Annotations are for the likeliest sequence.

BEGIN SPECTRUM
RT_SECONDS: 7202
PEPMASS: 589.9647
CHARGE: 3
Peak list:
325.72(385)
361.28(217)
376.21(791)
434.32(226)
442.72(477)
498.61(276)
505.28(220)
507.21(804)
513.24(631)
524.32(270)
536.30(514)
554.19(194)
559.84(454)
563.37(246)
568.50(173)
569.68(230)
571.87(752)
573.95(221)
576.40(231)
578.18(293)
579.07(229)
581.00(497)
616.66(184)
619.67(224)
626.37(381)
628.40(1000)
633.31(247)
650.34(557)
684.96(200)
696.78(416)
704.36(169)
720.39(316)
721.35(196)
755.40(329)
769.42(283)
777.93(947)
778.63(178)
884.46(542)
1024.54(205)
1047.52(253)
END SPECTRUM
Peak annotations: y1 +K(+229.16) at 376.21 | y2 +C(+57.02) at 536.30 | y3 +N at 650.34 | y3 2+ at 325.72 | y4 +A at 721.35 | y4 2+ at 361.28 | y6 2+ +EY at 507.21 | y7 2+ +E at 571.87 | y8 2+ +L at 628.40 | y9 2+ +I at 684.96 | y10 2+ +A at 720.39 | y11 2+ +D at 777.93 | b5 at 513.24 | b6 +L at 626.37 | b7 +E at 755.40 | b8 2+ +E at 442.72 | b9 +Y at 1047.52 | b9 2+ at 524.32 | b10 2+ +A at 559.84 | b11 2+ +N at 616.66 | b12 2+ +C(+57.02) at 696.78 | y3-NH3 at 633.31 | y4-NH3 at 704.36 | y5 or b8 at 884.46
Putative peptide: NVDAILEEYANC(+57.02)K(+229.16)
P(correct): 99%
Calculated monoisotopic mass: 1766.8712 Da
Error: +0.6 ppm
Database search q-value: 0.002
Organism: Homo sapiens
Neutral mass: 1766.872 Da
Order not fixed by the main ion series: N1-V2

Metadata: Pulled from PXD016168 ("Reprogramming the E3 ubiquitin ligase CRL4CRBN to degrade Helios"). Species: Homo sapiens. Recorded for this sample: run type: fraction series; strain: Jurkat; material: cells; health: T-cell acute lymphoblastic leukemia cell line; time: 4 hours; tmt channels: vehicle (DMSO) x3, ALV1 1 µM, ALV2 1 µM; fraction: 3. Enzyme used for proteolysis: trypsin. Note that the data were acquired on Orbitrap Fusion Lumos with CID fragmentation. Fragments were measured at unit resolution, so match them within 0.5 m/z.